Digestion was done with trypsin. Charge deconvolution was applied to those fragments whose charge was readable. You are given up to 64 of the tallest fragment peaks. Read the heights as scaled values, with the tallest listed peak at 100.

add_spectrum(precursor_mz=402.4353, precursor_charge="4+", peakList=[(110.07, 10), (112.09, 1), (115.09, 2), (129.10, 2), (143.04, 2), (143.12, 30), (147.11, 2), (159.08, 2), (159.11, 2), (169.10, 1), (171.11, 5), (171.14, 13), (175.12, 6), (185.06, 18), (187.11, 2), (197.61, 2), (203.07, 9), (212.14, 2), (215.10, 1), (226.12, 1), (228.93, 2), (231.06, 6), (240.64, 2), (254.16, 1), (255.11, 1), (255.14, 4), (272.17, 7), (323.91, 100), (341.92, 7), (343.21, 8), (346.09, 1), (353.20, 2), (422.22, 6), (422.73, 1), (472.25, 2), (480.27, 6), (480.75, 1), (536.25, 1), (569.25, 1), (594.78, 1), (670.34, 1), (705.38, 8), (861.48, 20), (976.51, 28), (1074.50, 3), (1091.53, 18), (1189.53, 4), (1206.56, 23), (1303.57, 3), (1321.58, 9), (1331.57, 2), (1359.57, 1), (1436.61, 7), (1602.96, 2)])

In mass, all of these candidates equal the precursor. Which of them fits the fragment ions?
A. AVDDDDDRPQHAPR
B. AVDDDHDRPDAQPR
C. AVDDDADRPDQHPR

Which one? A, AVDDDDDRPQHAPR. Number of matched b and y ions: 14 for A, 7 for B and 7 for C.

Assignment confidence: firm
Peak assignments:
110.07 Imm-H
112.09 Imm-R-NH3
143.12 a2
169.10 int AP
171.11 b2
175.12 y1
187.11 int VD-CO
203.07 int DD-CO
215.10 int VD
226.12 int PQ
231.06 int DD
240.64 y4^2+
254.16 y2-H2O
255.14 y2-NH3
272.17 y2
343.21 y3
346.09 int DDD
353.20 y6^2+
422.73 y7-NH3^2+
480.27 y4
536.25 precursor^3+
594.78 y10-H2O^2+
705.38 y6
861.48 y7
976.51 y8
1074.50 y9-NH3
1091.53 y9
1189.53 y10-NH3
1206.56 y10
1303.57 y11-H2O
1321.58 y11
1436.61 y12